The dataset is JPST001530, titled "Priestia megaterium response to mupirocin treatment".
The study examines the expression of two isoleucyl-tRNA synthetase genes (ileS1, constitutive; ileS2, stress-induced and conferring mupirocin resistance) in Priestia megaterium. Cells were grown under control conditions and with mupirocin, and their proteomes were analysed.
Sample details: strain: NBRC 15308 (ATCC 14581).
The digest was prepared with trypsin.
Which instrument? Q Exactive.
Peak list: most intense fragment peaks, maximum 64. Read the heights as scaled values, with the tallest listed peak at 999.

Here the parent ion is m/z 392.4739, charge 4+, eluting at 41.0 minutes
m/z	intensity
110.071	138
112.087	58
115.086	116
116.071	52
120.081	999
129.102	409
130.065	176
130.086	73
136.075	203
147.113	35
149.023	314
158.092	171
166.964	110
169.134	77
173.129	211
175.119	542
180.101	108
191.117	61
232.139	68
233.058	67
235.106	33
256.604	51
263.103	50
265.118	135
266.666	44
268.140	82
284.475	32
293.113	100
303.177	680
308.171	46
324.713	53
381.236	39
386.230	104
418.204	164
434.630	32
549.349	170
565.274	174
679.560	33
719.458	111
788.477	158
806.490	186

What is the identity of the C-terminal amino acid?
R = arginine.

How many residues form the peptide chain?
Length: 15 residues.

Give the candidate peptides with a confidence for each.
KLGIHVASPVFDGAR
Probability: 99%

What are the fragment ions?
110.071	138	immonium H
112.087	58	immonium R-NH3
115.086	116	none
116.071	52	none
120.081	999	immonium F
129.102	409	none
130.065	176	none
130.086	73	none
136.075	203	none
147.113	35	none
149.023	314	none
158.092	171	y1-NH3
166.964	110	none
169.134	77	none
173.129	211	none
175.119	542	y1
180.101	108	none
191.117	61	none
232.139	68	none
233.058	67	none
235.106	33	internal-FD-CO
256.604	51	none
263.103	50	internal-FD
265.118	135	none
266.666	44	b5-NH3(2+)
268.140	82	none
284.475	32	none
293.113	100	none
303.177	680	y3
308.171	46	internal-GIH
324.713	53	b6(2+)
381.236	39	none
386.230	104	none
418.204	164	y4
434.630	32	none
549.349	170	b5
565.274	174	y5
679.560	33	none
719.458	111	b7
788.477	158	b8-H2O
806.490	186	b8